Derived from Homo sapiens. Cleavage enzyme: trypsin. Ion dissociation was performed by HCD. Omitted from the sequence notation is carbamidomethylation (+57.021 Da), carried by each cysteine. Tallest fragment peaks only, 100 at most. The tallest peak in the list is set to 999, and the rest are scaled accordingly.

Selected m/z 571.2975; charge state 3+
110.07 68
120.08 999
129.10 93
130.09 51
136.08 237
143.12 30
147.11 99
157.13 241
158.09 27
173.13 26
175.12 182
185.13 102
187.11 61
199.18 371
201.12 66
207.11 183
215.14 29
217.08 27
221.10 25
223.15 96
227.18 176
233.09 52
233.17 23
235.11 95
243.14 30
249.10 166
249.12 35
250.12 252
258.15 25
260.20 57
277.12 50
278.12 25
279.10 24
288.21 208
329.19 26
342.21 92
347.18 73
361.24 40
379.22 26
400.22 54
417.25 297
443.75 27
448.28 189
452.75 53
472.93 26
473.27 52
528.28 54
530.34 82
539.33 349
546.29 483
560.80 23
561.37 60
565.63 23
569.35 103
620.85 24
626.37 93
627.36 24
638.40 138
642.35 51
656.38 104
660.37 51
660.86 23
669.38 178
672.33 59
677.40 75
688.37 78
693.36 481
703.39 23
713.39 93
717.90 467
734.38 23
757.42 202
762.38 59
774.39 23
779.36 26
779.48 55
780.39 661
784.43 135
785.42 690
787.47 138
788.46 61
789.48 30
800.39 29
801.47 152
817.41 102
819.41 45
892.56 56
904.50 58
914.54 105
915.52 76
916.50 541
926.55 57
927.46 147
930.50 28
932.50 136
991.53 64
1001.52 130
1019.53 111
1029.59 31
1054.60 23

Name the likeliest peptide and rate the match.
LIRGESEFSFEELR [firm]

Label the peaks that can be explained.
120.08 (imm(F)), 158.09 (y1-NH3), 175.12 (y1), 199.18 (a2), 207.11 (FS-CO internal), 215.14 (EL-CO internal), 217.08 (ES internal), 227.18 (b2), 235.11 (FS internal), 243.14 (EL internal), 249.12 (EF-CO internal), 277.12 (EF internal), 288.21 (y2), 347.18 (y5^2), 400.22 (y3-NH3), 417.25 (y3), 528.28 (y4-H2O), 546.29 (y4), 565.63 (parent-NH3^3), 569.35 (b5), 656.38 (b6), 693.36 (y5), 757.42 (a7), 762.38 (y6-H2O), 780.39 (y6), 785.42 (b7), 927.46 (y7), 991.53 (a9), 1001.52 (b9-H2O), 1019.53 (b9)

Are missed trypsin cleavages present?
Yes, 1: after R3.

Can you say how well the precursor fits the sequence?
Theoretical m/z 571.2932; mass error +7.6 ppm.

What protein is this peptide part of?
Mitotic checkpoint serine/threonine-protein kinase BUB1 (BUB1, O43683), residues 242 to 255.

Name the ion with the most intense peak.
The annotation at m/z 120.08 is imm(F), which stands for the immonium ion of phenylalanine.